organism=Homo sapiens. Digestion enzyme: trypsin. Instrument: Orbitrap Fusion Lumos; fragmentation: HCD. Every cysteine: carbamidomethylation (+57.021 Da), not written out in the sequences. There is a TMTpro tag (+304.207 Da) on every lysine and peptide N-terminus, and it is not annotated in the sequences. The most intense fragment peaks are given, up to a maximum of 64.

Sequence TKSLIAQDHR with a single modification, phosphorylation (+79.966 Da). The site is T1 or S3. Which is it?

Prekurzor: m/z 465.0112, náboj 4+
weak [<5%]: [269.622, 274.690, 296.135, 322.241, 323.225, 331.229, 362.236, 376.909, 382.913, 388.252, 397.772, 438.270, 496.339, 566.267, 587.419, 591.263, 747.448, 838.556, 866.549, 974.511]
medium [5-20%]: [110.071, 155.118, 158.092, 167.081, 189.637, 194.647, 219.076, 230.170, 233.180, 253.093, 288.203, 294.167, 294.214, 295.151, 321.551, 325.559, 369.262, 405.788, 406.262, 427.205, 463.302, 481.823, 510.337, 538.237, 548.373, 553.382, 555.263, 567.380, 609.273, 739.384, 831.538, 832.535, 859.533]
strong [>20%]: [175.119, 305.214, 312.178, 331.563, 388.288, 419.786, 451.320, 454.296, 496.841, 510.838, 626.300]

Modified at S3: TKS(ph)LIAQDHR. Ion(s) b1 at 406.262, b2++ at 419.786 and b2 at 838.556: match for S3, no match for T1.

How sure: 99%
Explained peaks: 175.119: y1, 312.178: y2, 427.205: y3, 555.263: y4, 626.300: y5, 739.384: y6, 406.262: b1, 838.556: b2, 419.786: b2++, 158.092: y1-NH3, 294.167: y2-H2O, 295.151: y2-NH3, 538.237: y4-NH3, 269.622: y4-NH3++, 609.273: y5-NH3, 454.296: b3-H3PO4++, 510.838: b4-H3PO4++, 567.380: b5-H3PO4++, 253.093: internal-DH, 110.071: imm H, 305.214: whole tag